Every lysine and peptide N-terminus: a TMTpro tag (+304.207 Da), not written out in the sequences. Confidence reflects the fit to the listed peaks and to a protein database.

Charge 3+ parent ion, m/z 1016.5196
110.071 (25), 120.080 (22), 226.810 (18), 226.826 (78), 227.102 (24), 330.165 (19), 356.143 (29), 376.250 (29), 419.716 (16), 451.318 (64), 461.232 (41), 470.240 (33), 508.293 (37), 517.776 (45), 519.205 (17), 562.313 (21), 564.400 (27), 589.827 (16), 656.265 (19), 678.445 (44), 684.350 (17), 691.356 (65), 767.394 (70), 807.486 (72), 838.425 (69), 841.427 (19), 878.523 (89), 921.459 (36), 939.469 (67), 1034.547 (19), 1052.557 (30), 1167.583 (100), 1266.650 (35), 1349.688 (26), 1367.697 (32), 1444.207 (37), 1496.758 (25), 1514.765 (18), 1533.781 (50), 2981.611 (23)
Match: AGEEFTIDVTFPEEYHAENLK (prob. 99%)
Error: -1.7 ppm; Backbone bonds with an ion: 17 of 20; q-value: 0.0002; Neutral mass: 3046.537 Da
Ions assigned:
110.071 25 Imm-H
120.080 22 Imm-F
226.810 18 unknown
226.826 78 unknown
227.102 24 int. PE
330.165 19 int. TID
356.143 29 int. PEE
376.250 29 b1
419.716 16 unknown
451.318 64 y1
461.232 41 unknown
470.240 33 unknown
508.293 37 y6^2
517.776 45 unknown
519.205 17 int. PEEY
562.313 21 b3
564.400 27 y2
589.827 16 y7^2
656.265 19 int. PEEYH
678.445 44 y3
684.350 17 unknown
691.356 65 b4
767.394 70 y10^2
807.486 72 y4
838.425 69 b5
841.427 19 unknown
878.523 89 y5
921.459 36 b6-H2O
939.469 67 b6
1034.547 19 b7-H2O
1052.557 30 b7
1167.583 100 b8
1266.650 35 b9
1349.688 26 b10-H2O
1367.697 32 b10
1444.207 37 unknown
1496.758 25 b11-H2O
1514.765 18 b11
1533.781 50 y10
2981.611 23 unknown

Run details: Enzyme used for proteolysis: trypsin. Instrument: Orbitrap Fusion Lumos.